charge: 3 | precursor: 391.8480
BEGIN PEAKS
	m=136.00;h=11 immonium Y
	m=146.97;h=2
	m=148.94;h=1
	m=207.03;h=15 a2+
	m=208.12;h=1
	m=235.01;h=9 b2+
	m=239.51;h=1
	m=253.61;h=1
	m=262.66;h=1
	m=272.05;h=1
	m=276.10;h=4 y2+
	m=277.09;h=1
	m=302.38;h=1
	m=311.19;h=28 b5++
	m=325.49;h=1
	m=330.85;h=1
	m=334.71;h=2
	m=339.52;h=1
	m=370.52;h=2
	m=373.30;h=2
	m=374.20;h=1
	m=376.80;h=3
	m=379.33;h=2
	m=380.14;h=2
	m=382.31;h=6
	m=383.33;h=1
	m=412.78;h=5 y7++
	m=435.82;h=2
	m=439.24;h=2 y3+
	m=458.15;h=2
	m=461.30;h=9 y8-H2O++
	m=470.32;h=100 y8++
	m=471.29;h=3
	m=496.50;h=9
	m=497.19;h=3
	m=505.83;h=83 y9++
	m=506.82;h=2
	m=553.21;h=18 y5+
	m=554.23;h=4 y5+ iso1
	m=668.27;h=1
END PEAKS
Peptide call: YADRN(deam)GGYTR
Estimated confidence: 98%
Could also be: none close
Monoisotopic mass: 1172.5210 Da
Matched intensity: 83%
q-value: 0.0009
Measured neutral mass: 1172.522 Da
Order not fixed by the main ion series: R4-N5, T9-R10

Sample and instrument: For digestion, trypsin was used. Run on LTQ Orbitrap Velos, fragmented with CID. Fragment tolerance: 0.5 m/z.